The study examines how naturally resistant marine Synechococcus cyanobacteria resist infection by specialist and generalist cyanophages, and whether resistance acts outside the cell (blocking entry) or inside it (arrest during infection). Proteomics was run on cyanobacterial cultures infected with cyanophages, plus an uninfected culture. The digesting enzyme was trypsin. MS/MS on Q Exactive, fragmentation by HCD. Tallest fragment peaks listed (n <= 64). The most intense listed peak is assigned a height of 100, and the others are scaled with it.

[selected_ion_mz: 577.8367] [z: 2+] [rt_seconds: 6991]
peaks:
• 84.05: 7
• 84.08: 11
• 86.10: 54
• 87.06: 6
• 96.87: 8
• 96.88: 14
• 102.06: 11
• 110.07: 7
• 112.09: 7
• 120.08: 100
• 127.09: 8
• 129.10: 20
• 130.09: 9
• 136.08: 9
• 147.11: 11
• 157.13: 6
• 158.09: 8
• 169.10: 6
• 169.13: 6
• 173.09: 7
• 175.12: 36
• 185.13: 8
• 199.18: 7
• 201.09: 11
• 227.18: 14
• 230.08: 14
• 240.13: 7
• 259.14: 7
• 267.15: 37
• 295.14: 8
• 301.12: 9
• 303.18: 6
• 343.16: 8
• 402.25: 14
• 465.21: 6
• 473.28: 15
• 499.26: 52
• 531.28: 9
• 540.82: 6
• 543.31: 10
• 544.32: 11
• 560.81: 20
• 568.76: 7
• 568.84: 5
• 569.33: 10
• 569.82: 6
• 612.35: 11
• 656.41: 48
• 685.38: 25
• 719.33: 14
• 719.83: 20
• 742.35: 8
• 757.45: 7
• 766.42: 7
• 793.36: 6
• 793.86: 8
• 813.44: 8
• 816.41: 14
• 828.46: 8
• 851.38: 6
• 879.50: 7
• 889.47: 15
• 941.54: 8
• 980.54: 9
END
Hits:
* [+57.0215]-RLGDLPGLTR, probability 0.75
* another sequence or form, probability 0.25
Fragment matches: 175.12 (y1) | 656.41 (y6) | 828.46 (y8) | 941.54 (y9) | 499.26 (b4) | 612.35 (b5) | 766.42 (b7) | 879.50 (b8) | 980.54 (b9) | 158.09 (y1-NH3) | 259.14 (y2-NH3) | 568.84 (p-H2O 2+) | 86.10 (imm L/I) | 112.09 (imm R-NH3)